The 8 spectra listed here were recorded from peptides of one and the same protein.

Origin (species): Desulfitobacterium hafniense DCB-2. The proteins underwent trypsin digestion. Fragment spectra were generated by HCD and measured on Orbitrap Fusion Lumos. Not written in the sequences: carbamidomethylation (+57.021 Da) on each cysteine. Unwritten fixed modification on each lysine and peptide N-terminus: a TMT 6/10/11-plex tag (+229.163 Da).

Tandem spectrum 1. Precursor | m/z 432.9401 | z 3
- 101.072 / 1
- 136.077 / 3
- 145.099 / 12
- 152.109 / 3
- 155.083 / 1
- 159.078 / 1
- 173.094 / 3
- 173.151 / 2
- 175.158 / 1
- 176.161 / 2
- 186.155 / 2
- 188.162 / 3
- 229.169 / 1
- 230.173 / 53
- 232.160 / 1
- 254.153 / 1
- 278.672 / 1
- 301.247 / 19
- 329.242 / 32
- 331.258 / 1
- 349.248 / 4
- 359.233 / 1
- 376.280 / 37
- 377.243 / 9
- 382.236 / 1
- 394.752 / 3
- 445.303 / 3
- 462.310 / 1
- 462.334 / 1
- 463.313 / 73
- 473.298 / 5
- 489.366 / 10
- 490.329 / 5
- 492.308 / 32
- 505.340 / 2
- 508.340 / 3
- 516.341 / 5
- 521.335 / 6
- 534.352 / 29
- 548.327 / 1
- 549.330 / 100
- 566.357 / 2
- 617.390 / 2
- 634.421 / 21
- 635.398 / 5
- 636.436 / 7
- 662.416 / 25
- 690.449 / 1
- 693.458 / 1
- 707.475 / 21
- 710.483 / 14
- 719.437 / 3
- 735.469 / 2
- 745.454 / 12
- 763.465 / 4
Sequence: VYGLTASK (prob. 99%)
Explained peaks:
376.280	y1
463.313	y2
232.160	y2(2+)
534.352	y3
635.398	y4
329.242	b1
492.308	b2
549.330	b3
662.416	b4
763.465	b5
445.303	y2-18
516.341	y3-18
617.390	y4-18
745.454	b5-18
301.247	a1
521.335	a3
634.421	a4
735.469	a5
145.099	int(TA-28)
155.083	int(TA-18)
159.078	int(AS)
173.094	int(TA)
136.077	immonium Y
230.173	whole tag

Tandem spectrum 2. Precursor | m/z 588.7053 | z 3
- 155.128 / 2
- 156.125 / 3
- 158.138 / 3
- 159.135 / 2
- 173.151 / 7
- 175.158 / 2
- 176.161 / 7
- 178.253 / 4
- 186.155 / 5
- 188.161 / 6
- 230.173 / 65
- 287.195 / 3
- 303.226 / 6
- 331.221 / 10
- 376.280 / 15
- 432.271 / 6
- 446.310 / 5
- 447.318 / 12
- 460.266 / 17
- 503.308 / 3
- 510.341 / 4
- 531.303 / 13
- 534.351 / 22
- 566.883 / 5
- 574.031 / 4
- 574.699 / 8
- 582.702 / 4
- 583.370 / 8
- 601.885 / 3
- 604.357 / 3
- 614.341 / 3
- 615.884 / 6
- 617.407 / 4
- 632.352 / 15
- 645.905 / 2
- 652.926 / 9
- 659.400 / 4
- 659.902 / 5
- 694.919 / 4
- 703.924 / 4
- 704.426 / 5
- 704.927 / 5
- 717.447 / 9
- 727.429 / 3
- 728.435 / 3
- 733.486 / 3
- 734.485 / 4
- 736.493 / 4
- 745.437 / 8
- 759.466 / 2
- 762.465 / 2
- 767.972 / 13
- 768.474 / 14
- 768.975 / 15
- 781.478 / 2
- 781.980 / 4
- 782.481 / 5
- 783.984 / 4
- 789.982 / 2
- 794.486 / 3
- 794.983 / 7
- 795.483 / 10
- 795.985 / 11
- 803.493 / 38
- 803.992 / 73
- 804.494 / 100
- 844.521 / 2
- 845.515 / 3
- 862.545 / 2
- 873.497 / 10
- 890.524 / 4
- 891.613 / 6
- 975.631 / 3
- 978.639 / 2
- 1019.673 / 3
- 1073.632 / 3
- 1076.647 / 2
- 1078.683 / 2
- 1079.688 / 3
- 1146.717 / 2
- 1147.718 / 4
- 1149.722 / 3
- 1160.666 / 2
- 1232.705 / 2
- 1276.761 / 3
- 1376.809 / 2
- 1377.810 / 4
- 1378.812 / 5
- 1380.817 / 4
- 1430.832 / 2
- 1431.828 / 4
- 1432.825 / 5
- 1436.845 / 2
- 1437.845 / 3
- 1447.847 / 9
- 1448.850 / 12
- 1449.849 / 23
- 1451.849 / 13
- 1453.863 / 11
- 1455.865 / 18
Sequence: TEATLQKSAK (prob. 99%)
Explained peaks:
376.280	y1
447.318	y2
534.351	y3
891.613	y4
446.310	y4(2+)
1019.673	y5
510.341	y5(2+)
566.883	y6(2+)
617.407	y7(2+)
652.926	y8(2+)
717.447	y9(2+)
331.221	b1
460.266	b2
531.303	b3
632.352	b4
745.437	b5
873.497	b6
615.884	b7(2+)
659.400	b8(2+)
694.919	b9(2+)
614.341	b4-18
727.429	b5-18
303.226	a1
432.271	a2
503.308	a3
604.357	a4
582.702	prec-18(3+)
230.173	whole tag
659.902	b8(2+) isotope

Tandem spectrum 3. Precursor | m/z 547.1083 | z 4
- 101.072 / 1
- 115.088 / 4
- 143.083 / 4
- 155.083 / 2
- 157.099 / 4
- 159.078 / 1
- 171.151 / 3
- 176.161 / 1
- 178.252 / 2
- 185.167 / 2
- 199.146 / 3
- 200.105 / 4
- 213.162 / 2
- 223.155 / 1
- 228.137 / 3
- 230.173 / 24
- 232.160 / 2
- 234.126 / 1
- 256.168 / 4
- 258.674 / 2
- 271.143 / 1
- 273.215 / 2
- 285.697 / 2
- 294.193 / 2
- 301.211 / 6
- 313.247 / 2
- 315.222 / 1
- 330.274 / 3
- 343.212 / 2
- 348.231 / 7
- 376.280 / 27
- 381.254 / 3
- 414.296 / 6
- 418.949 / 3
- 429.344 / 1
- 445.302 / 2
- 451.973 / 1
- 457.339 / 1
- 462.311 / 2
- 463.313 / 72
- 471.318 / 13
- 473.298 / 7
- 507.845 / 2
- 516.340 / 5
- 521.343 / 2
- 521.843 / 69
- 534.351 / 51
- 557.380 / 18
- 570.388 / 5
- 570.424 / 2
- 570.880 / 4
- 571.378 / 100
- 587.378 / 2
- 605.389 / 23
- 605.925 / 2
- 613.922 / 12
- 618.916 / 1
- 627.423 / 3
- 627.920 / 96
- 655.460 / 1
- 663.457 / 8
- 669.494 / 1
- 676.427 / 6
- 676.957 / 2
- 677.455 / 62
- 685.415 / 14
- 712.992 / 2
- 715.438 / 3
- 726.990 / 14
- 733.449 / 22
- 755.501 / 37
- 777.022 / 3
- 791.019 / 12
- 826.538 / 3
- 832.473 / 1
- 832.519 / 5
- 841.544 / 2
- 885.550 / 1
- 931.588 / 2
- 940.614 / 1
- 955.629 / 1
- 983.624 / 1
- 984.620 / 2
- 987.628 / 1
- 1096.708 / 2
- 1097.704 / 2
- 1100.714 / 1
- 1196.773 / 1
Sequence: ALGVDKVIVVGAAASK (prob. 99%)
Explained peaks:
376.280	y1
463.313	y2
232.160	y2(2+)
534.351	y3
605.389	y4
676.427	y5
733.449	y6
832.519	y7
931.588	y8
301.211	b1
414.296	b2
471.318	b3
570.388	b4
685.415	b5
521.843	b6(2+)
571.378	b7(2+)
627.920	b8(2+)
677.455	b9(2+)
726.990	b10(2+)
755.501	b11(2+)
791.019	b12(2+)
826.538	b13(2+)
445.302	y2-18
223.155	y2-18(2+)
516.340	y3-18
258.674	y3-18(2+)
587.378	y4-18
294.193	y4-18(2+)
715.438	y6-18
618.916	b8-18(2+)
273.215	a1
115.088	int(AA-28)
143.083	int(AA)
157.099	int(GV)
159.078	int(AS)
171.151	int(VV-28)
185.167	int(VI-28)
199.146	int(VV)
200.105	int(GAA)
213.162	int(VI)
228.137	int(VGA)
256.168	int(VVG)
271.143	int(GAAA)
429.344	int(KV-28)
457.339	int(KV)
473.298	int(DK)
570.424	int(KVI)
669.494	int(KVIV)
230.173	whole tag

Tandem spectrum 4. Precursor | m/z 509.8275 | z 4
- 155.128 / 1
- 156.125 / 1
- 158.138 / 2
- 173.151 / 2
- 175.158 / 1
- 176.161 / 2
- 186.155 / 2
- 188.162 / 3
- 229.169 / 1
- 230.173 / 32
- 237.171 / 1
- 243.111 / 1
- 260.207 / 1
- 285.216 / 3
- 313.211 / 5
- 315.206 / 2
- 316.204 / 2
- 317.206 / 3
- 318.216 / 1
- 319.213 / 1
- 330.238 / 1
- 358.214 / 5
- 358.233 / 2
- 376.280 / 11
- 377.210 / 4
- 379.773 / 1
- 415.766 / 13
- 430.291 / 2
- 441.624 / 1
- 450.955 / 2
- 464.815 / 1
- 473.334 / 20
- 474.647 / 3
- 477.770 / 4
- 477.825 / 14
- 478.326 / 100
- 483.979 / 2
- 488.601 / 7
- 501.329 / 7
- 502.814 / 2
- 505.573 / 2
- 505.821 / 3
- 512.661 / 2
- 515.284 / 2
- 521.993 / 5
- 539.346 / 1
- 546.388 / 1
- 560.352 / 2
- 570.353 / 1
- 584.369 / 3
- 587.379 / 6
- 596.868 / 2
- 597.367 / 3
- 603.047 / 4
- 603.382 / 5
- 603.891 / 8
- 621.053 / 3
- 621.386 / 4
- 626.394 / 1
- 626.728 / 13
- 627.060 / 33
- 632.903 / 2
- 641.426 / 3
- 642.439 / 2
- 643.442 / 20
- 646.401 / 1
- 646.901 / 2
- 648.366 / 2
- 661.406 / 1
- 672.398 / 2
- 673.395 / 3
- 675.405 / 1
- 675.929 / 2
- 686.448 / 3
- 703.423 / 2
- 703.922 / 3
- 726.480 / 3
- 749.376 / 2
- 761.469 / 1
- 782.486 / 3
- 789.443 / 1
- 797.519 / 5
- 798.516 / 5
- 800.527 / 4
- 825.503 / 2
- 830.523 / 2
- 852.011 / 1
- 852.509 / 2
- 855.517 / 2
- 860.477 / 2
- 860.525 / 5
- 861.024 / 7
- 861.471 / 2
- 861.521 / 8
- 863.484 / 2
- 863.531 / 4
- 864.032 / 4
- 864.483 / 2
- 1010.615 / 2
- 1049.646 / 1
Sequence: QKDYKVNPK (prob. 99%)
Explained peaks:
376.280	y1
473.334	y2
237.171	y2(2+)
587.379	y3
686.448	y4
603.891	y6(2+)
661.406	y7(2+)
358.233	b1
830.523	b3
415.766	b3(2+)
675.929	b5(2+)
450.955	b5(3+)
483.979	b6(3+)
782.486	b7(2+)
521.993	b7(3+)
570.353	y3-17
330.238	a1
505.573	prec-17(4+)
230.173	whole tag
505.821	prec-17(4+) isotope

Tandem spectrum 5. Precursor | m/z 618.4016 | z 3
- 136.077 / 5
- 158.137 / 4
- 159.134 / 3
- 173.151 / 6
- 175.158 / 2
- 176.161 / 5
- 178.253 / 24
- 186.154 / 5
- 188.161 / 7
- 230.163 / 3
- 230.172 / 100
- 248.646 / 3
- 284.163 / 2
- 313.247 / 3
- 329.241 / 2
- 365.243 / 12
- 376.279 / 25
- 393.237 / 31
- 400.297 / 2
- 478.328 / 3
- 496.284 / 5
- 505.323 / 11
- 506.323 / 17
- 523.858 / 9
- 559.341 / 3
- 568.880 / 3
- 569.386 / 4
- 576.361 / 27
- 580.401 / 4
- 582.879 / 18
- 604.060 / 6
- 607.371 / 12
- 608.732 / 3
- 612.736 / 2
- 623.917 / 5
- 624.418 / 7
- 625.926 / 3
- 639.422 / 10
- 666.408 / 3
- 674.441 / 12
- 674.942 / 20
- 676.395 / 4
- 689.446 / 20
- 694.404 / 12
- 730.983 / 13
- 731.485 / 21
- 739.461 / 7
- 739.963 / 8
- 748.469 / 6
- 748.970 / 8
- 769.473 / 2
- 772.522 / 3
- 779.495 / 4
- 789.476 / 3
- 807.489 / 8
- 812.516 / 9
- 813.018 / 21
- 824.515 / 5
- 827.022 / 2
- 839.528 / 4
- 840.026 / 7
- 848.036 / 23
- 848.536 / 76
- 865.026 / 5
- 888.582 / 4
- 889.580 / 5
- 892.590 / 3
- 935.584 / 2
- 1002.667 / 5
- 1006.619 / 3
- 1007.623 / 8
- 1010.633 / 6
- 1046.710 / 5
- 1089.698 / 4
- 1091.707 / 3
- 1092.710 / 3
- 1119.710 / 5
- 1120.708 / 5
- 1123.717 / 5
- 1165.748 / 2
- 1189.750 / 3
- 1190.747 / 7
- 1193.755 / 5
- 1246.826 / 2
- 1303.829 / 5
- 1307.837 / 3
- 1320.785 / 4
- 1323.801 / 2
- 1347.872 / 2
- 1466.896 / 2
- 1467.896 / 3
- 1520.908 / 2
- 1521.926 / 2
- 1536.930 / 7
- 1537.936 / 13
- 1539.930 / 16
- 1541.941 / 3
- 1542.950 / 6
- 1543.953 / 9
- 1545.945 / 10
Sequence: YLTSIKIAEK (prob. 99%)
Explained peaks:
376.279	y1
505.323	y2
576.361	y3
689.446	y4
1046.710	y5
523.858	y5(2+)
580.401	y6(2+)
1246.826	y7
623.917	y7(2+)
1347.872	y8
674.441	y8(2+)
730.983	y9(2+)
393.237	b1
506.323	b2
607.371	b3
694.404	b4
807.489	b5
582.879	b6(2+)
639.422	b7(2+)
674.942	b8(2+)
739.461	b9(2+)
676.395	b4-18
789.476	b5-18
365.243	a1
478.328	a2
666.408	a4
779.495	a5
136.077	immonium Y
230.172	whole tag
624.418	y7(2+) isotope
731.485	y9(2+) isotope
739.963	b9(2+) isotope

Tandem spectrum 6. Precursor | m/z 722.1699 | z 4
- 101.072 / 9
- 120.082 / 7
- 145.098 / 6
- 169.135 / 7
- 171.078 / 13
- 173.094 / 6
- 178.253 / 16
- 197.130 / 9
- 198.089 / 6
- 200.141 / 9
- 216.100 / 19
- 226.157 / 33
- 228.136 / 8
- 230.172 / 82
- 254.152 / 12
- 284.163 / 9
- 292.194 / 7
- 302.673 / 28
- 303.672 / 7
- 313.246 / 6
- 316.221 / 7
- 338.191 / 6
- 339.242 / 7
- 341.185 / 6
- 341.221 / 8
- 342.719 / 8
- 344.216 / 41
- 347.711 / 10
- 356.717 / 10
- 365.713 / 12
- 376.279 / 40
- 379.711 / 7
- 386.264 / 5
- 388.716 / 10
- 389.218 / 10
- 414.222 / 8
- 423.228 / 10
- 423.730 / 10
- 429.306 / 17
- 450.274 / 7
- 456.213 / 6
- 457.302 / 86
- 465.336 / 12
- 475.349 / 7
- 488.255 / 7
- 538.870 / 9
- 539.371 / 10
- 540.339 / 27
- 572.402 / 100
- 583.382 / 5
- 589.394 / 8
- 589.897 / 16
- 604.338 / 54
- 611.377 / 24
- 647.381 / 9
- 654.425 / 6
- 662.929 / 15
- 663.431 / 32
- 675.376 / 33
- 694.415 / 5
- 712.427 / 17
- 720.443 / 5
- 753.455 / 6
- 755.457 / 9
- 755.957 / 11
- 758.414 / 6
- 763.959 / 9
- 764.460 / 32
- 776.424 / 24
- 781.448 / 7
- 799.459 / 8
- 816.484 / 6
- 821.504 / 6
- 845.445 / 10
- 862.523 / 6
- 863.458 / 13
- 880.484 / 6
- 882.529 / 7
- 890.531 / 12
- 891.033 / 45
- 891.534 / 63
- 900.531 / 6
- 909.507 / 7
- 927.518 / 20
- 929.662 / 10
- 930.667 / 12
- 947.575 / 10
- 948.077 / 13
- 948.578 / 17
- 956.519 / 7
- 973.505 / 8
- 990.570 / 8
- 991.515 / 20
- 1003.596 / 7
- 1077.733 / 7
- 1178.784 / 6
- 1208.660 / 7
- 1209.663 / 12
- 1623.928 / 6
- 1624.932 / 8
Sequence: NLMATSQIGTLSDFTFKPVK (prob. 99%)
Explained peaks:
376.279	y1
475.349	y2
572.402	y3
929.662	y4
465.336	y4(2+)
538.870	y5(2+)
589.394	y6(2+)
662.929	y7(2+)
720.443	y8(2+)
763.959	y9(2+)
344.216	b1
457.302	b2
890.531	y12-18(2+)
947.575	y13-17(2+)
316.221	a1
429.306	a2
753.455	int(FTFK)
101.072	immonium Q
120.082	immonium F
230.172	whole tag
539.371	y5(2+) isotope
948.077	y13-17(2+) isotope
948.578	y13-17(2+) 2nd isotope

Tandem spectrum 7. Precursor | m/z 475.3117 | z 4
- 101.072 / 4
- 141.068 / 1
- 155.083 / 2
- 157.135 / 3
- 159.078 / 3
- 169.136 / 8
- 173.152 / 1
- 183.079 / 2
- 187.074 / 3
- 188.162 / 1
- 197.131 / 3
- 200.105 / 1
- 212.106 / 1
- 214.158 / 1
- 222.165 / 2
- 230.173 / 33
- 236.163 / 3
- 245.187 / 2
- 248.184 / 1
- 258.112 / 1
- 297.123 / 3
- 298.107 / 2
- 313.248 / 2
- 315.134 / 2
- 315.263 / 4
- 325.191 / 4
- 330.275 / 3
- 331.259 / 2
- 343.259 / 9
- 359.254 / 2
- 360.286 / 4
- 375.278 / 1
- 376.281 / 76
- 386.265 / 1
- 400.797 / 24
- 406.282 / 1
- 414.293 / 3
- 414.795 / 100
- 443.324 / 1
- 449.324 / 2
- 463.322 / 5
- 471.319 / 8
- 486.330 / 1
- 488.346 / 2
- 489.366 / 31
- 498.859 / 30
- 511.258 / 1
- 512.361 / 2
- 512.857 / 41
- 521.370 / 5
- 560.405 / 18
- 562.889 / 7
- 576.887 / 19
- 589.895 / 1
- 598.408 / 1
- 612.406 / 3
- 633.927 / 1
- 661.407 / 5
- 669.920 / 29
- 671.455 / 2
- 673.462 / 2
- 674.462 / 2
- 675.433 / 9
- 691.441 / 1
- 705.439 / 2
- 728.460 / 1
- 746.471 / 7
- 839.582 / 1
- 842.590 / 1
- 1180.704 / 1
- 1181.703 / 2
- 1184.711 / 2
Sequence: IQKPVQADALK (prob. 99%)
Explained peaks:
376.281	y1
489.366	y2
245.187	y2(2+)
560.405	y3
675.433	y4
746.471	y5
343.259	b1
471.319	b2
414.795	b3(2+)
463.322	b4(2+)
512.857	b5(2+)
576.887	b6(2+)
612.406	b7(2+)
669.920	b8(2+)
705.439	b9(2+)
359.254	y1-17
728.460	y5-18
406.282	b3-17(2+)
661.407	b8-17(2+)
315.263	a1
443.324	a2
159.078	int(AD-28)
169.136	int(PV-28)
187.074	int(AD)
197.131	int(PV)
200.105	int(QA)
258.112	int(ADA)
315.134	int(QAD)
325.191	int(PVQ)
486.330	int(QK)
511.258	int(PVQAD)
101.072	immonium Q
230.173	whole tag

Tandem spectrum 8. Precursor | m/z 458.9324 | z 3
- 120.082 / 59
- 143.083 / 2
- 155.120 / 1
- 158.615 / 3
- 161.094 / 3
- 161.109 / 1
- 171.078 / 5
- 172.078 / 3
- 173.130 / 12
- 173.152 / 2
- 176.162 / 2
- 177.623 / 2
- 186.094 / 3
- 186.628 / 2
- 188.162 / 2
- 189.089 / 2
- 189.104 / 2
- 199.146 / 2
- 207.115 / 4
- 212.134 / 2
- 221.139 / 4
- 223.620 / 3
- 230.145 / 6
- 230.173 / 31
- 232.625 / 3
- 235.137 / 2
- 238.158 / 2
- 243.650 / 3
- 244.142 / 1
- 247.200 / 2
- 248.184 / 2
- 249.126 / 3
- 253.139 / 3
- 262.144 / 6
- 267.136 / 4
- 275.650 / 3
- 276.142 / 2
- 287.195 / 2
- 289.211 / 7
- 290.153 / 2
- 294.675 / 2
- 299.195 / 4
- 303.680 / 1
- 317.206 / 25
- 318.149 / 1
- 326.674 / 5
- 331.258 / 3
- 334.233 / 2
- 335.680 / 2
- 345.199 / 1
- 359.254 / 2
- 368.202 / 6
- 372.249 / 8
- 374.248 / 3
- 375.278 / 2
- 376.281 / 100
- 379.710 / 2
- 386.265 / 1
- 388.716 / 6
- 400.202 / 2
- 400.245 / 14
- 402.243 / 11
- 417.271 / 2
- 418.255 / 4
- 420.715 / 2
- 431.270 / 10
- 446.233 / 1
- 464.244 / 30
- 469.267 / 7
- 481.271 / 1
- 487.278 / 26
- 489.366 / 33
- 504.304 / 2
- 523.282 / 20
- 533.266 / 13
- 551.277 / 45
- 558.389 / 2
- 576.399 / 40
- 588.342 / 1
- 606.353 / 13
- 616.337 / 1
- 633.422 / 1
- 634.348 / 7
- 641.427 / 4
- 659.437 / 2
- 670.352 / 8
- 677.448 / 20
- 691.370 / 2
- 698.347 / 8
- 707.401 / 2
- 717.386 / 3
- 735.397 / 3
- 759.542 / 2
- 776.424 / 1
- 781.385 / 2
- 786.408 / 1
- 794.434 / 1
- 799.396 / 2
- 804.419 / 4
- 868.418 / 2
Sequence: SM[Oxidation]SFTSIK (prob. 99%)
Explained peaks:
376.281	y1
489.366	y2
576.399	y3
677.448	y4
317.206	b1
464.244	b2
551.277	b3
698.347	b4
799.396	b5
359.254	y1-17
558.389	y3-18
659.437	y4-18
400.245	b2-64
446.233	b2-18
487.278	b3-64
533.266	b3-18
634.348	b4-64
735.397	b5-64
781.385	b5-18
868.418	b6-18
289.211	a1
523.282	a3
670.352	a4
161.094	int(TS-28)
171.078	int(TS-18)
189.089	int(TS)
249.126	int(FT)
120.082	immonium F
230.173	whole tag

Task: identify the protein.
Putative cell wall binding repeat 2-containing protein (Dhaf_4483, B8FWI6).

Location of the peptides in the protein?
YLTSIKIAEK (40-49), ALGVDKVIVVGAAASK (102-117), TEATLQKSAK (359-368), NLMATSQIGTLSDFTFKPVK (494-513), IQKPVQADALK (722-732), SMSFTSIK (873-880), QKDYKVNPK (913-921), VYGLTASK (922-929).

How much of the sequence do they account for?
Of the 1135 residues in the protein, the peptides cover 92, or 8%.